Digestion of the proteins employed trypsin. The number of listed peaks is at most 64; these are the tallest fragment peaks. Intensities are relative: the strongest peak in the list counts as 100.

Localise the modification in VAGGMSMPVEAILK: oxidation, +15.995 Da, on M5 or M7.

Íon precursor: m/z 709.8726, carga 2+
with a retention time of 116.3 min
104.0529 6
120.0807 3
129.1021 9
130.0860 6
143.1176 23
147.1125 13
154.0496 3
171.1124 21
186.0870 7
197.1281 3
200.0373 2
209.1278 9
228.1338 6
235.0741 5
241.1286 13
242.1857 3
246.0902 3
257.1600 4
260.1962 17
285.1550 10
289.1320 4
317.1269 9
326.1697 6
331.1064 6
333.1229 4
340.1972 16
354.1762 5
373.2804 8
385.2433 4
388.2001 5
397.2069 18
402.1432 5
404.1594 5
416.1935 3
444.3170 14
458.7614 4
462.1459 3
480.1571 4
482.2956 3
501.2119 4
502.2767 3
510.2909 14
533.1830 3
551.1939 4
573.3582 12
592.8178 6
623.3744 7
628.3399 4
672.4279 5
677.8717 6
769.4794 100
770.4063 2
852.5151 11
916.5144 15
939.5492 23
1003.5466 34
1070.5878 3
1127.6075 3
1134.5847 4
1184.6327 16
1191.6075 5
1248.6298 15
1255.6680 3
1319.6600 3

Assigned site M7: VAGGMSM(+15.99)PVEAILK. y8^2+ at 458.7614, y8 at 916.5144 and y9 at 1003.5466: consistent with M7, not with M5.

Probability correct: 0.99
Marked peaks:
147.1125: y1
260.1962: y2
373.2804: y3
444.3170: y4
573.3582: y5
672.4279: y6
769.4794: y7
385.2433: y7^2+
916.5144: y8
458.7614: y8^2+
1003.5466: y9
502.2767: y9^2+
1134.5847: y10
1191.6075: y11
1248.6298: y12
1319.6600: y13
171.1124: b2
228.1338: b3
285.1550: b4
416.1935: b5
129.1021: y1-18
130.0860: y1-17
242.1857: y2-18
852.5151: y8-64
939.5492: y9-64
1070.5878: y10-64
1127.6075: y11-64
1184.6327: y12-64
1255.6680: y13-64
143.1176: a2
257.1600: a4
388.2001: a5
677.8717: precursor-64^2+
186.0870: int. AGG
197.1281: int. PV
235.0741: int. SM(+15.99)
246.0902: int. GGM
317.1269: int. AGGM
326.1697: int. PVE
333.1229: int. GGMS
397.2069: int. PVEA
510.2909: int. PVEAI
623.3744: int. PVEAIL
104.0529: imm. M